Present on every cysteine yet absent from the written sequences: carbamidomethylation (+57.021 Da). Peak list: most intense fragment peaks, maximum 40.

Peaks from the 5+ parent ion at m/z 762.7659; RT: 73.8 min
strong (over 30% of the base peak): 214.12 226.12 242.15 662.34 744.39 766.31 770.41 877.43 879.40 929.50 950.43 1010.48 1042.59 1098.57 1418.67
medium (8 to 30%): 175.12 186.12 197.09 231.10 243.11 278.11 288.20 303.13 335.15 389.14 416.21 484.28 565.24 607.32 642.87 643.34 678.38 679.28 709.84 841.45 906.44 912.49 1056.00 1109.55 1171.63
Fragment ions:
y1+ +R: 175.12
y2+ +C: 335.15
y4+ +TE: 565.24
y5+ +N: 679.28
y6+ +S: 766.31
y7+ +I: 879.40
y8+ +A: 950.43
y14+: 1418.67
y14++: 709.84
y21++: 1056.00
y26+++: 877.43
y27+++ +S: 906.44
b2+ +VN: 214.12
b2-NH3+: 197.09
a2+: 186.12
internal PGA: 226.12
internal TE: 231.10
internal NQ: 243.11
internal GYG: 278.11
internal SNT: 303.13
internal ISNT: 416.21
internal PVSHVS: 607.32
Top hit: VNQGYGMTELSPVSHVSPHGEGKPGASGVAISNTECR (90%)
PTMs: only the fixed ones
Formula: C159H253N49O56S2
Calculated mass: 3808.7897 Da
Explained intensity: 55%
Backbone bonds with an ion: 12 of 36
Protein match: 4-coumarate:CoA ligase (fadD, Q5LVA1)
Residues: 328-364
Taxon: Ruegeria pomeroyi
Observed mass: 3808.793 Da

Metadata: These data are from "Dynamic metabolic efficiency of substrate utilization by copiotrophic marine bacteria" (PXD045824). The study's record names Alteromonas macleodii and Ruegeria pomeroyi DSS-3. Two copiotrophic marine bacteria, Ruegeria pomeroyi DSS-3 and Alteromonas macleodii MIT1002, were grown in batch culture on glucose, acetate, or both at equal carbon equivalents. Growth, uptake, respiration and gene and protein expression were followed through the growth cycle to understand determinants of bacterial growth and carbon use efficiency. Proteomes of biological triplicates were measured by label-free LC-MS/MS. Digested with trypsin. Instrument for these spectra: Orbitrap Fusion.